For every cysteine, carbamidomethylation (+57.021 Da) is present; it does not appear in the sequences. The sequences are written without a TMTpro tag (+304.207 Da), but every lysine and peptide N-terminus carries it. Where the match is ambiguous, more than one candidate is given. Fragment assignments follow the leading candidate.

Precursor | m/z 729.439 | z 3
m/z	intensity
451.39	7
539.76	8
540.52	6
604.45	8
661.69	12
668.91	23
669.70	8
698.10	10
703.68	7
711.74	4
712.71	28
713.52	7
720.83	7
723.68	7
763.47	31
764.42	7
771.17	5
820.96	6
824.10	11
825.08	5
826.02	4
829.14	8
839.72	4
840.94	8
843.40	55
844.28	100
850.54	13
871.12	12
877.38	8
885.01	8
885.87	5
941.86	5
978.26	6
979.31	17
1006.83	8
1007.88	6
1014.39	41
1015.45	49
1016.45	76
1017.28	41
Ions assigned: 451.39 [y1 +K]; 763.47 [y4 +PQS]; 850.54 [y5 +S]; 979.31 [y6 +E]; 771.17 [y8(2+) +KE]; 885.01 [y10(2+) +EV]; 539.76 [b4(2+)]; 604.45 [b5(2+) +E]; 668.91 [b6(2+) +E]; 712.71 [b7(2+) +S]; 723.68 [prec-H2O(3+)]; 764.42 [y4 13C]
Peptide call: IEVKEESPQSK (0.99)
Modified residues: only the fixed ones
Elemental formula: C78[13C]21H167N17[15N]6O30
Monoisotopic mass: 2185.2776 Da
Intensity explained: 24%
Protein: Protein 4.1 (EPB41, P11171)
Species: Homo sapiens

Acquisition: Taxon: Homo sapiens. Proximity labeling screen to identify signaling partners of the G protein alpha subunit Galphaq in HEK293A cells using TurboID fused to wild-type or constitutively active (Q209L) Galphaq, with a plasma membrane-targeted TurboID-CaaX as a non-specific control, each in triplicate. Biotinylated proteins were captured by streptavidin and quantified by TMT10plex multiplexed LC-MS/MS. Experimental condition: strain: HEK293A; material: cells; extract: streptavidin pulldown of biotinylated proteins; multiplexed conditions: Galphaq(Q209L)-TurboID, Galphaq(wild type)-TurboID, TurboID-CaaX control. Digestion protease: trypsin. Run on Orbitrap Fusion, fragmented with CID. MS2 resolution: low (0.5 m/z tolerance).